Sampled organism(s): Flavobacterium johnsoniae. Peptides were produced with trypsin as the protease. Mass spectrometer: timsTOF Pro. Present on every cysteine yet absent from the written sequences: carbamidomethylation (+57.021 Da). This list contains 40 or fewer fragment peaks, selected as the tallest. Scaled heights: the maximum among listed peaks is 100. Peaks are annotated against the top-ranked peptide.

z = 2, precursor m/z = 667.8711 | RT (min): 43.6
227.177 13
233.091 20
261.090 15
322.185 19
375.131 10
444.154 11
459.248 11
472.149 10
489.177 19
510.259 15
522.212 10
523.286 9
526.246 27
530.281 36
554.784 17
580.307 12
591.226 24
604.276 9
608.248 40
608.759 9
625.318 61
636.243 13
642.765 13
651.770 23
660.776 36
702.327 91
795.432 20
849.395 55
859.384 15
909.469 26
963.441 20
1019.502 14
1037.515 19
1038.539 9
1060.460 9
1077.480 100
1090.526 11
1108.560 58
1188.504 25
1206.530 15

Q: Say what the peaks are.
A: y4 (526.246) | y5 (625.318) | y7 (795.432) | y8 (909.469) | y9 (1037.515) | y10 (1108.560) | y10²⁺ (554.784) | b2 (227.177) | y9-H2O (1019.502) | y9-H2O²⁺ (510.259) | b5-NH3 (523.286) | b6-NH3 (580.307)

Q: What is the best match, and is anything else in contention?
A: LLAQNGIVYESK
Probability correct: 99%
Runners-up: n/a

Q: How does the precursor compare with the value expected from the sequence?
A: Referenced to the computed m/z of 667.8694, the error is +2.6 ppm.

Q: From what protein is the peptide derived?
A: DNA polymerase III subunit delta (SAMN05444388_11068, A0A1M5SNL8), residues 126 to 137.

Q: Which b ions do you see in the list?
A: b2.